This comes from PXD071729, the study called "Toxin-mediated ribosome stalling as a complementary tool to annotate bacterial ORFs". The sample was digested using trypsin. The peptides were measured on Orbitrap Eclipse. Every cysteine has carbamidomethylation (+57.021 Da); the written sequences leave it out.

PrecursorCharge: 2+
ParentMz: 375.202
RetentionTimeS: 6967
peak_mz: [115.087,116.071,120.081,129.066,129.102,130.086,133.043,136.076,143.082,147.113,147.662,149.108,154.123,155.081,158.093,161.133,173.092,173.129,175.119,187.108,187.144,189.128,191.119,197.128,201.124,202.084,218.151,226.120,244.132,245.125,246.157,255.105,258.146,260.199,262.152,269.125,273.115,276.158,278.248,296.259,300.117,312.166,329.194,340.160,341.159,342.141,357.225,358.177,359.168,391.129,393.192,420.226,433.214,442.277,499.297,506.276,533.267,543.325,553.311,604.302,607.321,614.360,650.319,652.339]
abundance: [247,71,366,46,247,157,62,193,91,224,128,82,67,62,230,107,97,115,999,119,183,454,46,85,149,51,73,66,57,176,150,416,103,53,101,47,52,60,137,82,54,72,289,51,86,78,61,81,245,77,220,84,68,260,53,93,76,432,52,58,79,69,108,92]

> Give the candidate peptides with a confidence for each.
AATLM[+15.9949]AR
Posterior probability: 0.99

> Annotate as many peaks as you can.
| m/z | ion |
|---|---|
| 175.119 | y1 |
| 246.157 | y2 |
| 393.192 | y3 |
| 506.276 | y4 |
| 607.321 | y5 |
| 143.082 | b2 |
| 244.132 | b3 |
| 158.093 | y1-NH3 |
| 329.194 | y3-CH4SO |
| 442.277 | y4-CH4SO |
| 543.325 | y5-CH4SO |
| 614.360 | y6-CH4SO |
| 226.120 | b3-H2O |
| 115.087 | a2 |
| 433.214 | internal ATLM[+15.9949] |

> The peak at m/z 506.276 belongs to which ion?
That's y4 at m/z 506.276, in other words the last 4 residues (LMAR), charge 1+.

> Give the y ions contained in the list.
y1, y2, y3, y4 and y5.

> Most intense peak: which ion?
m/z 175.119, ion y1, the last residue (R), charge 1+.